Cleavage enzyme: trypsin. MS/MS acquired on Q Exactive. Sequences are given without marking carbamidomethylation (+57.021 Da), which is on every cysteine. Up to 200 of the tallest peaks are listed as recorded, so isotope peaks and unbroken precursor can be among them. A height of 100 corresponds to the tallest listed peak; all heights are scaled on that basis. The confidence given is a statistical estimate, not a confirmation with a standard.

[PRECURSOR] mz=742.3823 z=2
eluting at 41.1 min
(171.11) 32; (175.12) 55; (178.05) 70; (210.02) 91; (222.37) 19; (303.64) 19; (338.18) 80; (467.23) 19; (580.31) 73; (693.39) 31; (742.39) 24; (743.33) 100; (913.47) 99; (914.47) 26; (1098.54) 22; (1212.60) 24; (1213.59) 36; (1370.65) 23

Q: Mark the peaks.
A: 175.12 y1, 338.18 y2, 467.23 y3, 580.31 y4, 693.39 y5, 913.47 y7, 1098.54 y9, 1212.60 y11, 1370.65 y13, 171.11 b2, 914.47 y7 isotope

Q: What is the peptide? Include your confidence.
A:
1) IGTGGGQGYILEYR, 0.99

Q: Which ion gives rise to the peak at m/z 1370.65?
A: The identity of the m/z 1370.65 peak is y13: the last 13 residues (GTGGGQGYILEYR), charge 1+.

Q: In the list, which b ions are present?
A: b2.

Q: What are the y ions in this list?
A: y1, y2, y3, y4, y5, y7, y9, y11 and y13.